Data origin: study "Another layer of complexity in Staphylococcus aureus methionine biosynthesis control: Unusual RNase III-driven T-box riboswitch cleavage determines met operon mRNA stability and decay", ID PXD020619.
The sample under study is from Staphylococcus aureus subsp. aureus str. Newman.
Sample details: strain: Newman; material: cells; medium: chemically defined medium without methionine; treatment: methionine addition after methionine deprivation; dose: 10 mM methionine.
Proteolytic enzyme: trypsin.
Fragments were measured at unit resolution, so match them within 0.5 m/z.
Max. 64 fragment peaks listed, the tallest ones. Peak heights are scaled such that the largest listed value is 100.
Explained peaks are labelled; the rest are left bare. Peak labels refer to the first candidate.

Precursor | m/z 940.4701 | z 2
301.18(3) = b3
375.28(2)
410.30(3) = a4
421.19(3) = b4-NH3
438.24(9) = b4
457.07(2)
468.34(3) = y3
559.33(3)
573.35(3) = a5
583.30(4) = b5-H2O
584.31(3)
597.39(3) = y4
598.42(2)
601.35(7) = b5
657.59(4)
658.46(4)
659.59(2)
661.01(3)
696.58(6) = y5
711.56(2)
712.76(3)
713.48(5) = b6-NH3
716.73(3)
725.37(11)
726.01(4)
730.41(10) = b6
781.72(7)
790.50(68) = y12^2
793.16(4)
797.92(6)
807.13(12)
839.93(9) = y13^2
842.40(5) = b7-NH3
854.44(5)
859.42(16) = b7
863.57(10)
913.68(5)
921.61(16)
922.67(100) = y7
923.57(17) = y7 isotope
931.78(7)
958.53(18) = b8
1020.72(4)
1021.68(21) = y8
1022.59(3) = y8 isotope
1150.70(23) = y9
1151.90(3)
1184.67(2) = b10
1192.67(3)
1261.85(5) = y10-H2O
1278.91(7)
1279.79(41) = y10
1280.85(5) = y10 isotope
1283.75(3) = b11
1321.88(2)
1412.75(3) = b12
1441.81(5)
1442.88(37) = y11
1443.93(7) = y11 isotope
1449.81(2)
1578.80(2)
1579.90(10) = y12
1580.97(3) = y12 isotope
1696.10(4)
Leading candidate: NSVHYEEVPEVEFK[Label:13C(6)15N(2)]R[Label:13C(6)15N(4)] (confidence 99%)
PTMs: a heavy SILAC label on K14 and a heavy SILAC label on R15 | Calculated monoisotopic mass: 1878.9231 Da | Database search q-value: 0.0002 | Protein match: Uncharacterized protein (NWMN_0115, A0A0H3K6D1) | Protein positions: 117-131 | Protein's organism: Staphylococcus aureus | Residues the ladder does not order: N1-S2, P9-E10, F13-R15